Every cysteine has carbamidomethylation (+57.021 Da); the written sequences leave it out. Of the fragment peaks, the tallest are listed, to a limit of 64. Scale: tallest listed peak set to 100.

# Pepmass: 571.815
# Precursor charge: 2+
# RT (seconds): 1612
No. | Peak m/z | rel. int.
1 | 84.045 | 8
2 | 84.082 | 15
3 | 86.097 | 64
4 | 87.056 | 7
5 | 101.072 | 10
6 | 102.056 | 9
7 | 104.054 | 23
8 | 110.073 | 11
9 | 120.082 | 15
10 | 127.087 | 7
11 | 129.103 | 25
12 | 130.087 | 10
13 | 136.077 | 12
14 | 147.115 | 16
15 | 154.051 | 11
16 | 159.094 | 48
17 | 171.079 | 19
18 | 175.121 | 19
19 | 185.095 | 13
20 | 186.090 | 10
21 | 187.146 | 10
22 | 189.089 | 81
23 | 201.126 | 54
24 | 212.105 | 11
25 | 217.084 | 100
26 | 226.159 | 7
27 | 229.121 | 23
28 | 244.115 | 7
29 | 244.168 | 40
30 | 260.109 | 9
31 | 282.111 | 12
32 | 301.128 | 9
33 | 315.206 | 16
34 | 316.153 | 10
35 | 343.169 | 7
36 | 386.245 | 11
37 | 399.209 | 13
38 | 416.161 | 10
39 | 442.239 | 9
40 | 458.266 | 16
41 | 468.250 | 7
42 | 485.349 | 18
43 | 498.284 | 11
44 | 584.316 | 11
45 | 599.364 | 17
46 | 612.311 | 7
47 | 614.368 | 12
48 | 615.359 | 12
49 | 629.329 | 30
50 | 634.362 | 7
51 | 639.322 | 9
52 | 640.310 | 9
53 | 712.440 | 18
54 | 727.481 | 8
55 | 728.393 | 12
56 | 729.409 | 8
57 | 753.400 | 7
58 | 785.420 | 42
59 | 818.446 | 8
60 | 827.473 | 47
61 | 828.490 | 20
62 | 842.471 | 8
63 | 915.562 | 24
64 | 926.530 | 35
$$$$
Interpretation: SEVDLNVAAPK
Match confidence: confident, 99%
Other possibilities: none close
Elemental formula: C49H83N13O18
Matched intensity: 46%
From protein: Neuroblast differentiation-associated protein AHNAK (AHNAK, Q09666)
Protein positions: 572-582
Species: Homo sapiens
Peptide ends: one end was not made by the enzyme
Order not fixed by the main ion series: S1-E2, N6-V7
Labelled peaks:
ion	m/z
imm. E-H2O	84.045
imm. K-NH3	84.082
imm. L/I	86.097
imm. N	87.056
imm. E	102.056
y1-H2O	129.103
y1-NH3	130.087
y1	147.115
a2	189.089
b2	217.084
y2-H2O	226.159
y2	244.168
y3	315.206
b3	316.153
y4	386.245
y6	599.364
b6-H2O	640.310
y7	712.440
y8	827.473
y9	926.530

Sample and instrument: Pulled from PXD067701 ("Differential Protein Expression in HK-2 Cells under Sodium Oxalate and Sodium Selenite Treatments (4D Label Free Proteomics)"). Organism of origin: Homo sapiens. Experimental condition: strain: HK-2; material: cells. The sample was digested using trypsin. Setup: Q Exactive, HCD.